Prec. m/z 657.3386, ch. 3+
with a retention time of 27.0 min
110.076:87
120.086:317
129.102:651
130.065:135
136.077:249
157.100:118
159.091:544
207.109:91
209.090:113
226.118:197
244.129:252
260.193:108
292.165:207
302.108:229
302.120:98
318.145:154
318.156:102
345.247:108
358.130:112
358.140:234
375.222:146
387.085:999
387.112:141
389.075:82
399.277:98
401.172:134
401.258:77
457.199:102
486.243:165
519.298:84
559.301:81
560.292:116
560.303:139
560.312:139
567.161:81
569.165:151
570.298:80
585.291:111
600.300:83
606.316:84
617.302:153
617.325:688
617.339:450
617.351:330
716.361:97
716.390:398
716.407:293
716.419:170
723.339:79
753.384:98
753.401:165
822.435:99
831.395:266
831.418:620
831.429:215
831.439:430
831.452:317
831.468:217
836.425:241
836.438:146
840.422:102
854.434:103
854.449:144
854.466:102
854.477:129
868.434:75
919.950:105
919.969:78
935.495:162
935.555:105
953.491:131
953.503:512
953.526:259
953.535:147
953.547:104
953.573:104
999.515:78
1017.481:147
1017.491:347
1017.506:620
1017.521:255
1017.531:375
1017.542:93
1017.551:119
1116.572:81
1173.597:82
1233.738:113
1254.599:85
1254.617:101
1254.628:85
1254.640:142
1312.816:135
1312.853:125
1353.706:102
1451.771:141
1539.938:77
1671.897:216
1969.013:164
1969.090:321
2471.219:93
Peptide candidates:
  YKNISFTVWDVGGQDKI 0.99
Mods: none | Chemical formula: C91H136N22O27 | Monoisotopic mass: 1968.9945 Da | Mass error: -0.3 ppm | Intensity explained: 32% | Bond coverage: 13 of 16 | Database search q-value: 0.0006 | Measured neutral mass: 1968.994 Da
Peak annotations:
y2: 260.19
y3: 375.22
y5: 560.30
y6: 617.33
y7: 716.39
y8: 831.42
y9: 1017.51
y10: 1116.57
y15^3+: 560.29
b2: 292.17
b4: 519.30
b5: 606.32
b6: 753.40
b7: 854.43
b8: 953.50
b9^2+: 570.30
b10: 1254.62
b11: 1353.71
b16^2+: 919.95
y4-17: 486.24
y6-17: 600.30
y9-18: 999.52
b7-18: 836.43
b8-18: 935.50
int. GGQD: 358.14
imm. Y: 136.08
imm. W: 159.09

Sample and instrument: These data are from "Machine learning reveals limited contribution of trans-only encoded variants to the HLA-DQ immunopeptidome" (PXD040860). Taxonomy: Homo sapiens. Conditions of this sample: run type: fraction series; strain: IHW09060; material: HLA-homozygous B lymphoblastoid cells; medium: RPMI with 15% fetal bovine serum and sodium pyruvate; extract: HLA-DQ-bound peptides (SPVL3 antibody affinity eluate); fraction: RP-HPLC fraction 24. Was there a digestion step? No, the peptides were measured without protease treatment. The data come from TripleTOF 5600.